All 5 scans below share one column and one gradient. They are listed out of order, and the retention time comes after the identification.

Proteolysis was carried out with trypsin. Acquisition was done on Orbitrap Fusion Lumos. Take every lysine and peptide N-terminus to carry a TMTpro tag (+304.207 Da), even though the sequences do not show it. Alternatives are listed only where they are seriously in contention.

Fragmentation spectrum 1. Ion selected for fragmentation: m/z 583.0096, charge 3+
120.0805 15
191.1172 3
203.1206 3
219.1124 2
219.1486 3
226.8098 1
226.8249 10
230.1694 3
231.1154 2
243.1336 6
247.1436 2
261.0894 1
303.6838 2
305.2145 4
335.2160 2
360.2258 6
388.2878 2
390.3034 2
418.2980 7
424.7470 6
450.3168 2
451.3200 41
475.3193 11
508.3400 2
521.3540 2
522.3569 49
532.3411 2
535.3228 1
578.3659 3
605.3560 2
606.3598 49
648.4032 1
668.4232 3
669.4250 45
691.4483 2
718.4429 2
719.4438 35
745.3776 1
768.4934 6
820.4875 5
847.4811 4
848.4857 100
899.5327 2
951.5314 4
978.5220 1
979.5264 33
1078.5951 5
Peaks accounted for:
451.3200 y1
522.3569 y2
669.4250 y3
335.2160 y3++
768.4934 y4
899.5327 y5
418.2980 b1
475.3193 b2
606.3598 b3
719.4438 b4
848.4857 b5
979.5264 b6
1078.5951 b7
390.3034 a1
578.3659 a3
691.4483 a4
820.4875 a5
951.5314 a6
191.1172 int FA-CO
203.1206 int MV-CO
219.1124 int FA
219.1486 int VF-CO
231.1154 int MV
243.1336 int LE
247.1436 int VF
261.0894 int EM
120.0805 imm. F
305.2145 whole tag
Call: LGMLEMVFAK
P(correct): 99%
Retention time: 93.8 min

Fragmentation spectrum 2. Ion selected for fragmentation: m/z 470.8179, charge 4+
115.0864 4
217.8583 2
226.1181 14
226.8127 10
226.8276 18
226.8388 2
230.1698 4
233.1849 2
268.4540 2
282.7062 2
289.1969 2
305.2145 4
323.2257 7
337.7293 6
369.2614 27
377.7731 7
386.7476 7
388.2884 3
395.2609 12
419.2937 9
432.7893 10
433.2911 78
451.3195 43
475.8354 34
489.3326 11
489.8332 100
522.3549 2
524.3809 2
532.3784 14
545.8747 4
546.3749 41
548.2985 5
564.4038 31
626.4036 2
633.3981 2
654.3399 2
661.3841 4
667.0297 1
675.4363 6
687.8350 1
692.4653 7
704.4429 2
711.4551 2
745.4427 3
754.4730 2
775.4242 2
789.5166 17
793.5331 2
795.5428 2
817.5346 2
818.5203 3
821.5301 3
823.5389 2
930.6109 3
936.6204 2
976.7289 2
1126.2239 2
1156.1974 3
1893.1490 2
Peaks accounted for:
451.3195 y1
564.4038 y2
282.7062 y2++
692.4653 y3
789.5166 y4
395.2609 y4++
369.2614 b1++
433.2911 b2++
489.8332 b3++
546.3749 b4++
675.4363 y3-NH3
386.7476 y4-NH3++
226.1181 int PQ
305.2145 whole tag
Call: KQLIPQLK
P(correct): 99%
Retention time: 68.5 min

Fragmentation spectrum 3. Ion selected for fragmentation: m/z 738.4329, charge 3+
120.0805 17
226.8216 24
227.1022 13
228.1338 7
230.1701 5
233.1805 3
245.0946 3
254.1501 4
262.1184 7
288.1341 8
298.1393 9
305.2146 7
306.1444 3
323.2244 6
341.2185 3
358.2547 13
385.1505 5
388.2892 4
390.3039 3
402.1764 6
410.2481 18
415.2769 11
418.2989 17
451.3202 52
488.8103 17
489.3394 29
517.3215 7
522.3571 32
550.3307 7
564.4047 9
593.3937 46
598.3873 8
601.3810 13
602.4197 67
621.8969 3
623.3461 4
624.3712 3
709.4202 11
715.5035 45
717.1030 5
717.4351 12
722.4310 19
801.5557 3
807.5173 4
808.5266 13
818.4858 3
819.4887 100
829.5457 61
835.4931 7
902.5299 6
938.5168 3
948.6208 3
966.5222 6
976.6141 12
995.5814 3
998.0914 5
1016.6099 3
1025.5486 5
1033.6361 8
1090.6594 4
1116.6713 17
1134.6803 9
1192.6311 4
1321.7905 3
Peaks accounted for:
451.3202 y1
522.3571 y2
593.3937 y3
722.4310 y4
819.4887 y5
410.2481 y5++
966.5222 y6
418.2989 b1
489.3394 b2
602.4197 b3
715.5035 b4
829.5457 b5
976.6141 b6
1033.6361 b7
1134.6803 b8
902.5299 y6-CH4SO
1016.6099 b7-NH3
1116.6713 b8-H2O
390.3039 a1
801.5557 a5
948.6208 a6
717.1030 precursor-CH4SO+++
227.1022 int PE
228.1338 int LN
245.0946 int M(+15.99)P
262.1184 int NF
288.1341 int FGT-H2O
298.1393 int PEA
306.1444 int FGT
341.2185 int ILN
120.0805 imm. F
305.2146 whole tag
717.4351 precursor-CH4SO+++ M+1
Call: LAILNFGTLM(+15.99)PEAAK
P(correct): 99%
Retention time: 89.2 min

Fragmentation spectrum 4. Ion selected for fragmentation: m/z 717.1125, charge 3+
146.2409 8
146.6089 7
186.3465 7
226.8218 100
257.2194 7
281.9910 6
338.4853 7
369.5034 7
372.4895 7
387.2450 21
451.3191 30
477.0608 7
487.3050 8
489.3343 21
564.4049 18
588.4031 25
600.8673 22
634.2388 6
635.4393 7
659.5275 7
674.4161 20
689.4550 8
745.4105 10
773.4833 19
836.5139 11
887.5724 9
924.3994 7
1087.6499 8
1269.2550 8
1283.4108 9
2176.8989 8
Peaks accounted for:
451.3191 y1
564.4049 y2
635.4393 y3
836.5139 y5
674.4161 b3
773.4833 b4
1087.6499 b7
Call: LQQVISNLLSNAIK
P(correct): 99%
Retention time: 97.8 min

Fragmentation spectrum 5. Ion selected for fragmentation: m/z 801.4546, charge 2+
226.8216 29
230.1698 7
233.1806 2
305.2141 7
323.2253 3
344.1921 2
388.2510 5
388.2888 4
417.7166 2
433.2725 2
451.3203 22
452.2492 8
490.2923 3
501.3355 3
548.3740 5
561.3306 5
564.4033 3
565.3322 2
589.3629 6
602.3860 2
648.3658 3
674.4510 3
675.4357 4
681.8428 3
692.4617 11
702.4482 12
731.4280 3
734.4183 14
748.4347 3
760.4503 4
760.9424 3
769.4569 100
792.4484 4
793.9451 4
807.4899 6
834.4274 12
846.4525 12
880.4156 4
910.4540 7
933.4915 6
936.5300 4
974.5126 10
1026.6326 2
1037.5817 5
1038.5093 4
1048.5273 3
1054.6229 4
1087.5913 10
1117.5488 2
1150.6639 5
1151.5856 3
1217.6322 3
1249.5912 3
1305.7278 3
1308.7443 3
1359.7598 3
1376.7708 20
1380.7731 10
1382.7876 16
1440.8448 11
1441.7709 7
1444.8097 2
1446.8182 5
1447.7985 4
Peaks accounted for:
451.3203 y1
564.4033 y2
692.4617 y3
807.4899 y4
936.5300 y5
1037.5817 y6
1150.6639 y7
452.2492 b1
565.3322 b2
910.4540 b5
1038.5093 b6
1151.5856 b7
674.4510 y3-H2O
675.4357 y3-NH3
501.3355 b2-CH4SO
602.3860 b3-CH4SO
648.3658 b3-H2O
731.4280 b4-CH4SO
846.4525 b5-CH4SO
974.5126 b6-CH4SO
1087.5913 b7-CH4SO
769.4569 precursor-CH4SO++
792.4484 precursor-H2O++
305.2141 whole tag
Call: M(+15.99)LTEDQIK
P(correct): 99%
Retention time: 53.5 min